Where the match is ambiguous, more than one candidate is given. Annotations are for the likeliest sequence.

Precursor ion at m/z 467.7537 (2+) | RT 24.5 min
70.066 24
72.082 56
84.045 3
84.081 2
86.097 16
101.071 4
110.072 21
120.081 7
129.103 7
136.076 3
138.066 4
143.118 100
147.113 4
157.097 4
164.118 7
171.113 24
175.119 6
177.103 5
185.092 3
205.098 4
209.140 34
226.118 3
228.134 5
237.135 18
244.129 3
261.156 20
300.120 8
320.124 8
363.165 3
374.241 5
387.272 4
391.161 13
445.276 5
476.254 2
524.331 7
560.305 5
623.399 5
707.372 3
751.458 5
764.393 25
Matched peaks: imm V = 72.082; imm K-NH3 = 84.081; imm L/I = 86.097; imm F = 120.081; y1-H2O = 129.103; a2 = 143.118; y1 = 147.113; internal-VG = 157.097; b2 = 171.113; internal-GF-CO = 177.103; internal-GF = 205.098; b3 = 228.134; y2-NH3 = 244.129; y2 = 261.156; internal-GFD = 320.124; y3 = 374.241; internal-GFDA = 391.161; y4 = 445.276; y5 = 560.305; y6 = 707.372; y7 = 764.393
Plausible peptides:
* AVGFDAINK	99%
Modifications: none | Elemental formula: C42H67N11O13 | Calculated monoisotopic mass: 933.4920 Da | Matched intensity: 67% | Protein: DNA-directed RNA polymerase subunit beta' (rpoC, Q1D7U2) | Organism: Myxococcus xanthus | Observed mass: 933.493 Da
Likely interfering peptide: HVPSDIQVHLVR/3 at m/z 467.27, with y1 = 175.119; b2 = 237.135; y3 = 387.272; y4 = 524.331; y5 = 623.399; y6 = 751.458

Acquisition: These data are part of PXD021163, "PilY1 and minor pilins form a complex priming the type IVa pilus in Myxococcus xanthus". The biological material was derived from Myxococcus xanthus DK 1622. Conditions of this sample: strain: DK1622 derivative. Digestion of the proteins employed trypsin. For these measurements the instrument was Q Exactive.